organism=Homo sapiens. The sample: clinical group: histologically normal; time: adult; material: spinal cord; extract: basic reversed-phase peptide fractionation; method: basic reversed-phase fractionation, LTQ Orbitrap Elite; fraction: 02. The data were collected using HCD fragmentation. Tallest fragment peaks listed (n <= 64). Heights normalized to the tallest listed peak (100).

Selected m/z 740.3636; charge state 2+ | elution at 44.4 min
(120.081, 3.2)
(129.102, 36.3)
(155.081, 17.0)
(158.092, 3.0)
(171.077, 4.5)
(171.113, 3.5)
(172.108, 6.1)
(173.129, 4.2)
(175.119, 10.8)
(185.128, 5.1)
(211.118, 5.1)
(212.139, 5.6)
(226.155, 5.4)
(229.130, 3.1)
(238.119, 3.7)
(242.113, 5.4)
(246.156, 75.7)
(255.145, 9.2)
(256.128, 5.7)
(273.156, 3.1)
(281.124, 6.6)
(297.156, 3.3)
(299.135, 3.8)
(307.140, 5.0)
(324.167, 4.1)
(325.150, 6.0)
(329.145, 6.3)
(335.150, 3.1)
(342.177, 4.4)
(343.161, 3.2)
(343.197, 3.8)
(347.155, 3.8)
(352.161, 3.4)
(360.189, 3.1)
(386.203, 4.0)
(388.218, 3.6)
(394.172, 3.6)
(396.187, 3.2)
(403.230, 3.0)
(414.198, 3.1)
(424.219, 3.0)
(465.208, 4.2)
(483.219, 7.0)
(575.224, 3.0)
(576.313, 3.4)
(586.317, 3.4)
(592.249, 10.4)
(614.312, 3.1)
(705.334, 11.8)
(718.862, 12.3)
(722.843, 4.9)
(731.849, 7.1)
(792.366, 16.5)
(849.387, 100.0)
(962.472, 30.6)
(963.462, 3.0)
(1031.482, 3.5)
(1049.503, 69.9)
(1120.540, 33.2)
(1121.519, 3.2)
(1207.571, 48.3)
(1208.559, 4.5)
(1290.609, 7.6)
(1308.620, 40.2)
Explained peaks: 158.092 [y1-NH3]; 171.113 [internal IG]; 172.108 [b1]; 175.119 [y1]; 229.130 [y2-NH3]; 246.156 [y2]; 255.145 [b2-H2O]; 256.128 [b2-NH3]; 273.156 [b2]; 342.177 [b3-H2O]; 343.161 [b3-NH3]; 347.155 [internal TSAS]; 360.189 [b3]; 414.198 [b4-NH3]; 575.224 [y5-NH3]; 592.249 [y5]; 614.312 [b6-NH3]; 705.334 [y6]; 731.849 [p-NH3++]; 792.366 [y7]; 849.387 [y8]; 962.472 [y9]; 1031.482 [b10-NH3]; 1049.503 [y10]; 1120.540 [y11]; 1207.571 [y12]; 1290.609 [y13-H2O]; 1308.620 [y13]
Match: [+43.0058]-KTSASIGSLC[+57.0215]ADAR
Estimated confidence: very strong, 99%
Next best: nothing close
Chemical formula: C58H102N20O23S
Calculated monoisotopic mass: 1478.7147 Da
Error: -1.4 ppm
Matched intensity: 72%
Protein: Myelin proteolipid protein (PLP1, P60201)
Residues: 192-205
Species: Homo sapiens
Order not fixed by the main ion series: C10-D12